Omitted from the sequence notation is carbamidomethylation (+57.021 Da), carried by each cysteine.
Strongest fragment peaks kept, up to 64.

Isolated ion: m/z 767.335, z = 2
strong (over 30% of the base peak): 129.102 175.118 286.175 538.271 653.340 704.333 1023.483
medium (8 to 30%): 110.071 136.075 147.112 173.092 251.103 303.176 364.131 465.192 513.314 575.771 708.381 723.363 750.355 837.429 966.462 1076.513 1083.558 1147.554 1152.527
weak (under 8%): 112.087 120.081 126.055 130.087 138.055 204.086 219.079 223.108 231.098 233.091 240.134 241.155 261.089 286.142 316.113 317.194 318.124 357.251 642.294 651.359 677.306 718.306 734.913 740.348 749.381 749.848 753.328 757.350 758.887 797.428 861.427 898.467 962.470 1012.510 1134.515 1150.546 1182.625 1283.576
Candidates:
1. YSMEGEEGLPHER (99%)
Cleavages seen: 9 of 12 | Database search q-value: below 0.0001 | Precursor neutral mass: 1532.655 Da
Fragment ions: 175.118 [y1] | 538.271 [y4] | 651.359 [y5] | 708.381 [y6] | 837.429 [y7] | 966.462 [y8] | 1023.483 [y9] | 1152.527 [y10] | 1283.576 [y11] | 642.294 [y11++] | 251.103 [b2] | 1134.515 [y10-H2O] | 233.091 [b2-H2O] | 364.131 [b3-H2O] | 223.108 [a2] | 316.113 [int(EGE)] | 110.071 [immonium H] | 112.087 [immonium R-NH3] | 136.075 [immonium Y]

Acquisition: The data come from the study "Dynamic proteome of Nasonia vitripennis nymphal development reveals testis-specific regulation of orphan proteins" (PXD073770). The sample analysed here came from Nasonia vitripennis. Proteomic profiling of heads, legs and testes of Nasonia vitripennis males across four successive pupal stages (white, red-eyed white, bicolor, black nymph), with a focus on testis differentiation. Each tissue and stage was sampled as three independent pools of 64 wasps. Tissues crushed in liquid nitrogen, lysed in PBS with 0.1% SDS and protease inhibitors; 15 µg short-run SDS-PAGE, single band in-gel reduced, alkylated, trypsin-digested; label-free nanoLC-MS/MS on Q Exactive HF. The protein sample was treated with trypsin for digestion. Data acquired on Q Exactive HF.